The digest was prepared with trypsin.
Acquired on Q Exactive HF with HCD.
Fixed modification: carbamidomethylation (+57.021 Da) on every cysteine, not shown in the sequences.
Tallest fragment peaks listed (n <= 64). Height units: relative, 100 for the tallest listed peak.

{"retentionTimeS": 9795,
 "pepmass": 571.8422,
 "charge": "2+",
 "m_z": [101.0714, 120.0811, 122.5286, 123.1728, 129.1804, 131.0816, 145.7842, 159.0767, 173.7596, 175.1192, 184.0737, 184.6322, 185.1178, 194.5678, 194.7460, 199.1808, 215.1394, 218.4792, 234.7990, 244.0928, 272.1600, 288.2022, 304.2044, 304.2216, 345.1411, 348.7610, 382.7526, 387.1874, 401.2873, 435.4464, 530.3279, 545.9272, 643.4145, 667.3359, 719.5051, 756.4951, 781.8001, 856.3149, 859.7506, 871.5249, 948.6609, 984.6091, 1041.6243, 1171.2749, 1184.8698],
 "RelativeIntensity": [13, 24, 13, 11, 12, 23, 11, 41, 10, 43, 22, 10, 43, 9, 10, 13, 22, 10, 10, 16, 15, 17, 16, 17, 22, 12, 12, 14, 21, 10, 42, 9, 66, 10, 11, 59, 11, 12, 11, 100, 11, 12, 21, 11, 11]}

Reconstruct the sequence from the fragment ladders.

A precursor at m/z 571.8422 with charge 2+ means a neutral mass of 1141.670 Da.

The y series is read from the C-terminus and starts from water plus a proton (19.018):
y1 175.1192: +156.1014 = R
y2 288.2022: +113.0830 = L/I
y3 401.2873: +113.0851 = L/I
y4 530.3279: +129.0406 = E
y5 643.4145: +113.0866 = L/I
y6 756.4951: +113.0806 = L/I
y7 871.5249: +115.0298 = D
y8 984.6091: +113.0842 = L/I
y9 1041.6243: +57.0152 = G
Final y -> MH+: 101.05 = T

The b-ion series, read from the N-terminus, with a start of 1.007 (one proton):
b2 159.0767: +158.0694 = a gap that could be A + S, or G + T
b3 272.1600: +113.0833 = L/I
b4 387.1874: +115.0274 = D

Assigned peptide TGLDLLEILR, theoretical mass 1141.671 Da. Note that the steps do not separate L from I.

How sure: 99%
Peak identities: 871.52 is y7; 643.41 is y5; 756.50 is y6; 175.12 is y1; 530.33 is y4; 159.08 is b2; 131.08 is a2; 1041.62 is y9; 401.29 is y3; 288.20 is y2; 272.16 is b3; 387.19 is b4; 984.61 is y8